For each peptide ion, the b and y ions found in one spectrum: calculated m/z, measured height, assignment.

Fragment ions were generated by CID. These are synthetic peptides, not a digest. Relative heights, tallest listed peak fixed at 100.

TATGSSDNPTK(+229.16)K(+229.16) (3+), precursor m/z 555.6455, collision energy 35
<peaks>
(173.092 7) [b2]
(274.140 7) [b3]
(376.276 67) [y1]
(418.193 13) [b5]
(505.225 7) [b6]
(523.342 100) [y5²⁺]
(580.856 47) [y6²⁺]
(620.252 10) [b7]
(624.372 70) [y7²⁺]
(645.330 47) [b11²⁺]
(667.888 50) [y8²⁺]
(696.398 57) [y9²⁺]
(734.295 10) [b8]
(746.922 80) [y10²⁺]
</peaks>

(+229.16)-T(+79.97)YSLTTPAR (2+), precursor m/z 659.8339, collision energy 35
<peaks>
(246.156 1) [y2]
(273.156 1) [y5²⁺]
(343.209 30) [y3]
(373.214 1) [y7²⁺]
(411.184 41) [b1]
(444.257 33) [y4]
(545.304 42) [y5]
(574.248 35) [b2]
(745.420 32) [y7]
(774.364 8) [b4]
(875.411 6) [b5]
(908.484 100) [y8]
(976.459 5) [b6]
(1144.549 11) [b8]
</peaks>

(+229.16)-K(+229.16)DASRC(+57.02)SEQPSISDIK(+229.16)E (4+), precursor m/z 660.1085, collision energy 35
<peaks>
(309.705 1) [y3²⁺]
(351.731 14) [b2²⁺]
(387.250 2) [b3²⁺]
(421.901 1) [b7³⁺]
(430.766 1) [b4²⁺]
(464.915 14) [b8³⁺]
(467.276 1) [y6²⁺]
(505.318 46) [y2]
(507.601 27) [b9³⁺]
(508.816 13) [b5²⁺]
(539.952 15) [b10³⁺]
(559.319 28) [y8²⁺]
(568.963 40) [b11³⁺]
(587.428 3) [b1]
(606.658 30) [b12³⁺]
(618.402 32) [y3]
(622.314 2) [y14³⁺]
(623.348 100) [y9²⁺]
(632.348 3) [b7²⁺]
(635.668 30) [b13³⁺]
(645.993 2) [y15³⁺]
(674.010 57) [b14³⁺]
(696.869 9) [b8²⁺]
(702.455 8) [b2]
(711.705 15) [b15³⁺]
(733.429 24) [y4]
(760.898 59) [b9²⁺]
(773.492 1) [b3]
(820.461 61) [y5]
(830.791 6) [b16³⁺]
(852.941 35) [b11²⁺]
(909.483 16) [b12²⁺]
(932.967 2) [y14²⁺]
(933.545 13) [y6]
(952.999 3) [b13²⁺]
(968.486 10) [y15²⁺]
(1010.512 22) [b14²⁺]
(1020.577 3) [y7]
(1117.630 4) [y8]
</peaks>

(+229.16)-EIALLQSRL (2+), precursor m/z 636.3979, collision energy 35
<peaks>
(288.203 1) [y2]
(359.213 44) [b1]
(375.235 5) [y3]
(472.297 29) [b2]
(503.294 11) [y4]
(543.334 39) [b3]
(570.851 100) [b8²⁺]
(616.378 20) [y5]
(656.418 68) [b4]
(729.462 17) [y6]
(769.502 48) [b5]
(800.499 47) [y7]
(897.561 33) [b6]
(913.583 50) [y8]
(984.593 9) [b7]
</peaks>

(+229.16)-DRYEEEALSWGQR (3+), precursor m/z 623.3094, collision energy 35
<peaks>
(175.119 2) [y1]
(251.153 15) [b2²⁺]
(273.643 4) [y4²⁺]
(303.178 4) [y2]
(317.159 1) [y5²⁺]
(332.684 4) [b3²⁺]
(345.197 14) [b1]
(360.199 18) [y3]
(373.701 1) [y6²⁺]
(397.206 38) [b4²⁺]
(409.219 1) [y7²⁺]
(461.727 52) [b5²⁺]
(473.741 1) [y8²⁺]
(501.298 3) [b2]
(526.248 100) [b6²⁺]
(538.262 1) [y9²⁺]
(546.278 37) [y4]
(561.767 90) [b7²⁺]
(602.783 18) [y10²⁺]
(618.309 1) [b8²⁺]
(633.310 68) [y5]
(661.825 41) [b9²⁺]
(664.362 1) [b3]
(684.315 2) [y11²⁺]
(746.394 46) [y6]
(754.865 12) [b10²⁺]
(762.365 22) [y12²⁺]
(783.375 35) [b11²⁺]
(793.404 4) [b4]
(817.432 54) [y7]
(847.405 54) [b12²⁺]
(922.447 4) [b5]
(946.474 28) [y8]
(1051.489 6) [b6]
(1075.517 16) [y9]
(1122.526 10) [b7]
(1204.559 2) [y10]
(1235.611 5) [b8]
(1322.643 5) [b9]
(1367.623 4) [y11]
(1565.743 2) [b11]
</peaks>

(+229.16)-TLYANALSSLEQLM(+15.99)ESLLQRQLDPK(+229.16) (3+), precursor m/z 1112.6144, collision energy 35
<peaks>
(376.276 4) [y1]
(473.328 61) [y2]
(607.365 3) [b3]
(678.402 1) [b4]
(713.933 1) [y10²⁺]
(792.445 1) [b5]
(863.482 4) [b6]
(976.567 6) [b7]
(1037.064 1) [y15²⁺]
(1063.599 3) [b8]
(1093.606 6) [y16²⁺]
(1180.638 4) [y18²⁺]
(1254.172 1) [b20²⁺]
(1272.699 1) [y20²⁺]
(1318.202 3) [b21²⁺]
(1329.720 1) [y21²⁺]
(1365.239 1) [y22²⁺]
(1374.744 6) [b22²⁺]
(1392.757 6) [b11]
(1432.257 100) [b23²⁺]
(1446.771 3) [y23²⁺]
(1520.816 1) [b12]
</peaks>

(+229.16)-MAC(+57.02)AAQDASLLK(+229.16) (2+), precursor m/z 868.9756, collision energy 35
<peaks>
(361.211 27) [b1]
(376.276 48) [y1]
(432.248 16) [b2]
(489.360 39) [y2]
(502.303 3) [y7²⁺]
(537.821 4) [y8²⁺]
(592.278 31) [b3]
(602.444 25) [y3]
(653.355 7) [y10²⁺]
(663.316 25) [b4]
(689.476 27) [y4]
(734.353 33) [b5]
(760.513 100) [y5]
(862.411 4) [b6]
(875.540 8) [y6]
(977.438 83) [b7]
(1003.599 19) [y7]
(1048.475 15) [b8]
(1074.636 19) [y8]
(1135.507 17) [b9]
(1145.673 27) [y9]
(1248.591 13) [b10]
(1305.703 21) [y10]
(1361.675 35) [b11]
(1376.740 21) [y11]
</peaks>

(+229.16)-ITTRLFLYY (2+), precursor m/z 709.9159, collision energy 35
<peaks>
(343.254 10) [b1]
(345.145 11) [y2]
(351.229 9) [b4²⁺]
(407.771 4) [b5²⁺]
(444.302 3) [b2]
(458.229 1) [y3]
(481.305 19) [b6²⁺]
(537.847 46) [b7²⁺]
(545.350 2) [b3]
(605.297 45) [y4]
(619.379 100) [b8²⁺]
(814.535 2) [b5]
(874.482 3) [y6]
(961.603 7) [b6]
(975.530 6) [y7]
(1074.687 19) [b7]
(1076.578 34) [y8]
(1237.751 5) [b8]
</peaks>

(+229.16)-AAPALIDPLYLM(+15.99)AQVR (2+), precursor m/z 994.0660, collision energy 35
<peaks>
(301.207 6) [b1]
(372.244 18) [b2]
(473.283 1) [y4]
(540.334 8) [b4]
(620.318 1) [y5]
(653.418 14) [b5]
(733.403 3) [y6]
(766.502 14) [b6]
(808.447 2) [y14²⁺]
(843.966 2) [y15²⁺]
(881.529 100) [b7]
(896.466 2) [y7]
(1091.666 3) [b9]
(1106.603 75) [y9]
(1221.630 11) [y10]
(1254.729 3) [b10]
(1334.714 7) [y11]
(1367.814 3) [b11]
(1447.798 3) [y12]
(1514.849 1) [b12]
(1518.835 1) [y13]
(1615.888 25) [y14]
(1686.925 4) [y15]
(1813.013 2) [b15]
</peaks>

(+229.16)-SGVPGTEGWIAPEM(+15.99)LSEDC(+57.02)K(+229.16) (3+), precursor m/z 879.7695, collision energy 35
<peaks>
(317.202 2) [b1]
(326.170 1) [y3²⁺]
(374.224 8) [b2]
(376.276 25) [y1]
(434.208 2) [y5²⁺]
(473.292 50) [b3]
(490.750 5) [y6²⁺]
(536.306 17) [y2]
(564.267 5) [y7²⁺]
(570.345 2) [b4]
(627.366 5) [b5]
(628.789 15) [y8²⁺]
(651.333 20) [y3]
(677.315 100) [y9²⁺]
(712.834 75) [y10²⁺]
(728.414 10) [b6]
(769.376 16) [y11²⁺]
(780.376 17) [y4]
(857.457 24) [b7]
(862.415 26) [y12²⁺]
(867.408 25) [y5]
(890.926 5) [y13²⁺]
(914.478 25) [b8]
(955.447 15) [y14²⁺]
(980.492 10) [y6]
(1005.971 10) [y15²⁺]
(1034.482 2) [y16²⁺]
(1083.008 12) [y17²⁺]
(1100.557 25) [b9]
(1127.527 5) [y7]
(1132.542 7) [y18²⁺]
(1161.053 2) [y19²⁺]
(1213.641 48) [b10]
(1256.570 2) [y8]
(1284.679 58) [b11]
(1353.623 52) [y9]
(1424.660 22) [y10]
(1510.774 2) [b13]
(1537.744 2) [y11]
</peaks>

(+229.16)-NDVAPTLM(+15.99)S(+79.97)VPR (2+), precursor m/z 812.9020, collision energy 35
<peaks>
(272.172 70) [y2]
(344.213 9) [b1]
(371.240 29) [y3]
(399.683 6) [y6²⁺]
(450.206 2) [y7²⁺]
(459.240 100) [b2]
(498.733 2) [y8²⁺]
(534.251 3) [y9²⁺]
(538.238 6) [y4]
(558.308 54) [b3]
(583.786 25) [y10²⁺]
(629.346 93) [b4]
(641.299 18) [y11²⁺]
(685.274 18) [y5]
(726.398 17) [b5]
(798.358 15) [y6]
(827.446 11) [b6]
(899.406 16) [y7]
(940.530 19) [b7]
(996.458 51) [y8]
(1067.495 23) [y9]
(1087.566 18) [b8]
(1166.564 44) [y10]
(1254.564 4) [b9]
(1281.591 18) [y11]
(1353.632 18) [b10]
(1450.685 11) [b11]
</peaks>

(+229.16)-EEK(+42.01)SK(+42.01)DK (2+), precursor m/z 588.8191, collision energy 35
<peaks>
(262.140 26) [y2]
(345.195 4) [y5²⁺]
(359.213 13) [b1]
(373.200 13) [b4²⁺]
(409.716 2) [y6²⁺]
(432.245 20) [y3]
(458.253 4) [b5²⁺]
(488.255 31) [b2]
(515.766 9) [b6²⁺]
(519.277 21) [y4]
(658.361 61) [b3]
(689.383 23) [y5]
(745.393 52) [b4]
(818.425 14) [y6]
(915.498 46) [b5]
(1030.525 100) [b6]
</peaks>

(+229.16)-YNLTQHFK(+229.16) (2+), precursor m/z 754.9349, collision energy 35
<peaks>
(376.276 52) [y1]
(393.234 19) [b1]
(493.766 7) [b6²⁺]
(501.800 1) [y6²⁺]
(507.276 42) [b2]
(523.344 100) [y2]
(558.822 11) [y7²⁺]
(567.301 2) [b7²⁺]
(620.361 45) [b3]
(660.403 84) [y3]
(721.408 46) [b4]
(788.462 26) [y4]
(849.467 62) [b5]
(889.509 62) [y5]
(986.526 67) [b6]
(1002.593 23) [y6]
(1116.636 42) [y7]
(1133.594 37) [b7]
</peaks>

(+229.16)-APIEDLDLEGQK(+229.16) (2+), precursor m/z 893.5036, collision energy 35
<peaks>
(301.207 31) [b1]
(376.276 19) [y1]
(398.260 3) [b2]
(504.334 7) [y2]
(511.344 8) [b3]
(561.356 67) [y3]
(640.387 22) [b4]
(690.398 24) [y4]
(755.414 84) [b5]
(803.482 100) [y5]
(868.498 10) [b6]
(918.509 22) [y6]
(983.525 87) [b7]
(1031.593 75) [y7]
(1096.609 13) [b8]
(1146.620 29) [y8]
(1225.651 36) [b9]
(1275.663 15) [y9]
(1282.673 5) [b10]
(1388.747 3) [y10]
(1410.731 12) [b11]
(1485.800 96) [y11]
</peaks>